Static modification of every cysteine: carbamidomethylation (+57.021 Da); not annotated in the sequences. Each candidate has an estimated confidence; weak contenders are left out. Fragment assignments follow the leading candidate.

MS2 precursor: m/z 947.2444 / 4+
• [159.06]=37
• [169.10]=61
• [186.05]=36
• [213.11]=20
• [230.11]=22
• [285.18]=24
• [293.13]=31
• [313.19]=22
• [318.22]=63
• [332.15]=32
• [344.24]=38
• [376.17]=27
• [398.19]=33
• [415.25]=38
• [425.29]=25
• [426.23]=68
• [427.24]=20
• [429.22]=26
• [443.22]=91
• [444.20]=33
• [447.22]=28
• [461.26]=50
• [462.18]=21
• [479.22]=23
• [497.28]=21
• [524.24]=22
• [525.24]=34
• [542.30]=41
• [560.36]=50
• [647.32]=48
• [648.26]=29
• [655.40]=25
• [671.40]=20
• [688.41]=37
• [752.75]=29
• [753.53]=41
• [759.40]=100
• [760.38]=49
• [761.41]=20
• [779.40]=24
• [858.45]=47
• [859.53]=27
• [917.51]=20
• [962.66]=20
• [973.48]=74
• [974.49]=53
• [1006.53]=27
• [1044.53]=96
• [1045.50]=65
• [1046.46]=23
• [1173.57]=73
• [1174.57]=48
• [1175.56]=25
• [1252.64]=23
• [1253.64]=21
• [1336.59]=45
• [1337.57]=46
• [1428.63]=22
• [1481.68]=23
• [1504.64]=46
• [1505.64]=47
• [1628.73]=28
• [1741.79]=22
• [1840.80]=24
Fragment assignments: {"y2 +YK[Label:13C(6)15N(2)]": 318.22, "y3 +E": 447.22, "y4 +L": 560.36, "y5 +Q": 688.41, "y6 +A": 759.40, "y7 +V": 858.45, "y8 +D": 973.48, "y9 +A": 1044.53, "y10 +E": 1173.57, "y11 +Y": 1336.59, "y13 +PA": 1504.64, "b2 +SA": 159.06, "b3 +A": 230.11, "b4 +N": 344.24, "b5 +V": 443.22, "b6 +V": 542.30, "b7 +L": 655.40, "b9 +FD": 917.51, "y3-H2O": 429.22, "y5-NH3": 671.40, "b5-H2O": 425.29, "b5-NH3": 426.23, "b6-H2O": 524.24, "b6-NH3": 525.24, "a5": 415.25, "b3-NH3 or b5-H2O++": 213.11, "y13++ or b14++": 752.75, "b5-NH3 13C": 427.24, "b5 13C": 444.20, "y6 13C": 760.38, "y7 13C": 859.53, "y8 13C": 974.49, "y9 13C": 1045.50, "y10 13C": 1174.57, "y11 13C": 1337.57}
Candidates, best first:
* SAANVVLFDIFVNILTHNLAEPAYEADVAQLEYK[Label:13C(6)15N(2)] [0.99]
Mods: a heavy SILAC label on K34; Intensity explained: 65%; From protein: Nardilysin (NRDC, O43847); Residues: 718-751; Measured neutral mass: 3784.948 Da

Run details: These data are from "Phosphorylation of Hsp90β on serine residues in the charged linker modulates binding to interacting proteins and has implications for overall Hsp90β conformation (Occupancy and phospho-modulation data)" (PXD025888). The sample material stems from Homo sapiens. Tandem mass spectra were obtained on Orbitrap Fusion. Fragments were measured at unit resolution, so match them within 0.5 m/z.